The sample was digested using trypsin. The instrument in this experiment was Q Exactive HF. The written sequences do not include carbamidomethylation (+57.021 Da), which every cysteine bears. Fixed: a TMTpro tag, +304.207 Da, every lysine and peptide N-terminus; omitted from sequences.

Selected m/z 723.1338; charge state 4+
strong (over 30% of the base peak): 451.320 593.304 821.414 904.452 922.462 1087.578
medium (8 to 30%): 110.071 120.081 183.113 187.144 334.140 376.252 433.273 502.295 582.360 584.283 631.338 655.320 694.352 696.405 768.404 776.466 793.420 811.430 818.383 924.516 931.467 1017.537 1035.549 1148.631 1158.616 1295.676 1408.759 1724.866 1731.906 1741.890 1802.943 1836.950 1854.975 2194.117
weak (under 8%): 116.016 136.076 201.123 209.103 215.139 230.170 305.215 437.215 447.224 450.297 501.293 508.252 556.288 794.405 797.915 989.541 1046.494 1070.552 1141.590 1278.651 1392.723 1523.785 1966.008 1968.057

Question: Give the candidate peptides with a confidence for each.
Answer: AGCEVTILFADLHAYLDNMK (prob. 99%)

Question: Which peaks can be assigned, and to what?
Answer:
110.071: immonium H
120.081: immonium F
136.076: immonium Y
183.113: internal-VT-H2O
187.144: internal-TI-CO
201.123: internal-VT
209.103: internal-HA
215.139: internal-TI
305.215: tag ion
334.140: internal-FAD
376.252: b1
433.273: b2
437.215: internal-ADLH
447.224: internal-LFAD
451.320: y1
582.360: y2
593.304: b3
696.405: y3
793.420: y4-H2O
794.405: y4-NH3
797.915: y11++
811.430: y4
821.414: b5
904.452: b6-H2O
922.462: b6
924.516: y5
1017.537: b7-H2O
1035.549: b7
1070.552: y6-NH3
1087.578: y6
1141.590: y7-NH3
1148.631: b8
1158.616: y7
1278.651: y8-NH3
1408.759: y9
1523.785: y10
1724.866: y12-NH3
1731.906: b13
1741.890: y12
1802.943: b14
1836.950: y13-H2O
1854.975: y13
1966.008: b15
1968.057: y14
2194.117: b17

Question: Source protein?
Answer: Tyrosine--tRNA ligase, cytoplasmic (Yars1, Q4KM49), residues 65 to 84.

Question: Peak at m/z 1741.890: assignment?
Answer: The signal at m/z 1741.890 corresponds to y12, namely the last 12 residues (FADLHAYLDNMK), charge 1+.